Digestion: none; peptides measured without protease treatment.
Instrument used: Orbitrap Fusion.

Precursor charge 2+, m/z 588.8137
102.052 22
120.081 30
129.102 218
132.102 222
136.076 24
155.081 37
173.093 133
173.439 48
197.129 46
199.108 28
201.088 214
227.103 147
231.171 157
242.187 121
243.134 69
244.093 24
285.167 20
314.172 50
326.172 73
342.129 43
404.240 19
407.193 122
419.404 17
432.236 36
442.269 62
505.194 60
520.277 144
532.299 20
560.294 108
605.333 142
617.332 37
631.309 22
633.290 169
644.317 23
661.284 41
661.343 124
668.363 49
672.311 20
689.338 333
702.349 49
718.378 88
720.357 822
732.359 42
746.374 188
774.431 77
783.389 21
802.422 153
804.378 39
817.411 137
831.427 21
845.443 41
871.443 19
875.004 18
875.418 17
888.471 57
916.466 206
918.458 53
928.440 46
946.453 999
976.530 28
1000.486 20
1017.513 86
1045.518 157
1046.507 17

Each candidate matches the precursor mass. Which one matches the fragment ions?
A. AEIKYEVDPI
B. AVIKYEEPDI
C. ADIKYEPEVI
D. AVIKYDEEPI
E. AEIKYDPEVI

E, i.e. AEIKYDPEVI.

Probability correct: 0.99
Assigned peaks: y1+ 132.102, y2+ 231.171, y7++ 432.236, y8+ 976.530, b2+ 201.088, b3+ 314.172, b4+ 442.269, b5+ 605.333, b6+ 720.357, b7+ 817.411, b8+ 946.453, b9+ 1045.518, y7-H2O+ 845.443, b6-H2O+ 702.349, b8-H2O+ 928.440, a2+ 173.093, a8+ 918.458, internal PE-CO 199.108, internal PE 227.103, internal IK 242.187, internal EI 243.134, internal PEV 326.172, internal DPE 342.129, internal KYD 407.193, internal YDPE 505.194, internal IKYD 520.277, Y immonium 136.076